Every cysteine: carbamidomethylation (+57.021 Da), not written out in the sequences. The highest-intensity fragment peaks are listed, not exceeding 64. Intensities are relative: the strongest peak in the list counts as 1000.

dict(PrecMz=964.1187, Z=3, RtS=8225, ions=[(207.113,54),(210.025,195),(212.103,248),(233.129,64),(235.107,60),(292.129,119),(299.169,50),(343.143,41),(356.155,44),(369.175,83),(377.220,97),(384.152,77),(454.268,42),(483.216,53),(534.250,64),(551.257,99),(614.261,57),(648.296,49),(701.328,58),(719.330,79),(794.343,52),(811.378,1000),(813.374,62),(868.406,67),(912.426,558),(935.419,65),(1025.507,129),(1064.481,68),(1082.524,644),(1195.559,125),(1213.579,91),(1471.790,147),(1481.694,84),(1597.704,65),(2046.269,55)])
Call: YAGLQDASEFIVDGPNMGLTPYSGMTR - firm
PTMs: none
Molecular formula: C126H192N32O42S2
Precursor mass error: +1.0 ppm
Matched intensity: 79%
Backbone bonds with an ion: 13 of 26
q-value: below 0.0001
Protein: Enoyl-CoA hydratase/isomerase domain-containing protein (LtaPh_3633800, A0A640KUU3)
Protein positions: 398-424
Peak labels: a2 (207.113), int. PN (212.103), b2 (235.107), b3 (292.129), int. GLQ (299.169), int. PNM (343.143), int. VDGP (369.175), int. DGPN (384.152), y5 (551.257), b6 (648.296), b7-H2O (701.328), b7 (719.330), y7-NH3 (794.343), y7 (811.378), y8 (912.426), b9 (935.419), y9 (1025.507), b10-H2O (1064.481), y10 (1082.524), b11 (1195.559), y11 (1213.579), y14 (1481.694)

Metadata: The study's record names Leishmania tarentolae and Trypanosoma cruzi cruzi. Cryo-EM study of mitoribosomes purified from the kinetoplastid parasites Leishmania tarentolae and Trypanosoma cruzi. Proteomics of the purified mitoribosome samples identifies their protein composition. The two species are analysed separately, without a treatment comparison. Digestion enzyme: trypsin. Analysis was carried out on Q Exactive.